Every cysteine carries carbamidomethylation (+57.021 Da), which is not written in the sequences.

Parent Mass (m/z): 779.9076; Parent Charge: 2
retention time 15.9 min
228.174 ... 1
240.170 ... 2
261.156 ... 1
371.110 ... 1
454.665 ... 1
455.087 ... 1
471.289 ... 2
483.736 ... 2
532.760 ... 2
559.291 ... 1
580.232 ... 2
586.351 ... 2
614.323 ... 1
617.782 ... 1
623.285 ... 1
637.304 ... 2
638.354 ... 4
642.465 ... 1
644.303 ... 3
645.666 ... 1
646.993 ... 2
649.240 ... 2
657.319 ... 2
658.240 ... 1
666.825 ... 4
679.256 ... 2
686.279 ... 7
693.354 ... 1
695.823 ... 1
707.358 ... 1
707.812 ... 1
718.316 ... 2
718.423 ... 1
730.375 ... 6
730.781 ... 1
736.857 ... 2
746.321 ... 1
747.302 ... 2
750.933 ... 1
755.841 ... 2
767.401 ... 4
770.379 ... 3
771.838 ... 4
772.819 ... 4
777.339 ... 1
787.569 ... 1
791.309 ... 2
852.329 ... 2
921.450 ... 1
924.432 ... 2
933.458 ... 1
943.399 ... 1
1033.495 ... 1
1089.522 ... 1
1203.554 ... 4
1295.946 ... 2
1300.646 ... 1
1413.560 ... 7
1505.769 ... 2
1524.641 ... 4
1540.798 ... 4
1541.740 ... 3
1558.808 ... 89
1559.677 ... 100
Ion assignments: 1558.808 [parent]; 730.375 [y12++]; 638.354 [y5]; 767.401 [y6]; 1203.554 [y10]; 471.289 [b4]; 657.319 [y11-H2O++]; 921.450 [b8]; 559.291 [b10-H2O++]; 261.156 [y2]; 228.174 [b2]
Peptide: VKKDGTYETIYNK (highly likely, 90%)
Modified residues: none
Formula: C70H111N17O23
Precursor mass error: -2.1 ppm
Explained intensity: 36%
Bond coverage: 7 of 12
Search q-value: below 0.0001
Species: Escherichia coli

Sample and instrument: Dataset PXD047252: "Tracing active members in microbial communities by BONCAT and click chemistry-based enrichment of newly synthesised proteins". Organisms in this study: Saccharomyces cerevisiae and Escherichia coli str. K-12 substr. W3110. The study develops a workflow to enrich newly synthesised proteins labelled by BONCAT (azidohomoalanine) using click chemistry and streptavidin affinity capture for metaproteomics. It was tested on a mixture of AHA-labelled E. coli shifted from glucose to lactose and unlabelled yeast. It was then applied to a laboratory biogas reactor community shifted from glucose to ethanol. Conditions of this sample: extract: newly synthesised protein eluate (amino acid-blocked streptavidin beads). Proteins were subjected to digestion with trypsin. Data acquired on Bruker Daltonics timsTOF series.